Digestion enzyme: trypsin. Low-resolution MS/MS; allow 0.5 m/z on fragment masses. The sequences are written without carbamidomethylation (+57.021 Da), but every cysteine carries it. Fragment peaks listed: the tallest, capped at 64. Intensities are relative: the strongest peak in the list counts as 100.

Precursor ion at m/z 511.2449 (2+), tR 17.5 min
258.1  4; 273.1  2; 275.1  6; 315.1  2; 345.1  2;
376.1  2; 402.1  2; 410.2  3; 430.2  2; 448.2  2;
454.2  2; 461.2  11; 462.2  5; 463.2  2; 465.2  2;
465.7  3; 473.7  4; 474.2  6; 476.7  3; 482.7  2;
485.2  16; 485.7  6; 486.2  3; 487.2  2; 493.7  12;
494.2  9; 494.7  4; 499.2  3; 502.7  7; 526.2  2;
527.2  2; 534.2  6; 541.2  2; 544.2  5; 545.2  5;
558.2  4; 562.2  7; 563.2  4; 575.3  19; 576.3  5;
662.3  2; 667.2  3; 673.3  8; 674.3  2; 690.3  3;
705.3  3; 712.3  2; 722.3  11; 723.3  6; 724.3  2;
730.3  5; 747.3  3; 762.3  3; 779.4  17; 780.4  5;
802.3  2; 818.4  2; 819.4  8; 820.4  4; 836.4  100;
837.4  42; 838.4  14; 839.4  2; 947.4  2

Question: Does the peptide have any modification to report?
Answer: No, nothing to report.

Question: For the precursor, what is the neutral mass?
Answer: A neutral mass of 1020.475 Da follows from (m/z − 1.00728) × 2.

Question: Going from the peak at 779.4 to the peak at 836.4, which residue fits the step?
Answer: The distance between the peaks is 57.0, which fits the residue mass of glycine (G), 57.0.

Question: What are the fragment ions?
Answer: y2-17 = 258.1 | y2 = 275.1 | b5-17 = 430.2 | y3 = 461.2 | y3 isotope = 462.2 | b6-17 = 544.2 | y4-17 = 558.2 | y4 = 575.3 | y4 isotope = 576.3 | y5-17 = 705.3 | y5 = 722.3 | y5 isotope = 723.3 | b7-17 = 730.3 | b7 = 747.3 | y6-17 = 762.3 | y6 = 779.4 | y6 isotope = 780.4 | y7-17 = 819.4 | y7-17 isotope = 820.4 | y7 = 836.4 | y7 isotope = 837.4 | y8-17 = 947.4

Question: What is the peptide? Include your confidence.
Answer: GQGGFNWQK
Confidence: 99%

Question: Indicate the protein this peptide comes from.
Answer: Light-harvesting complex I LH38 proteins (P08976), residues 282 to 290 (other genes whose proteins hold it: 2).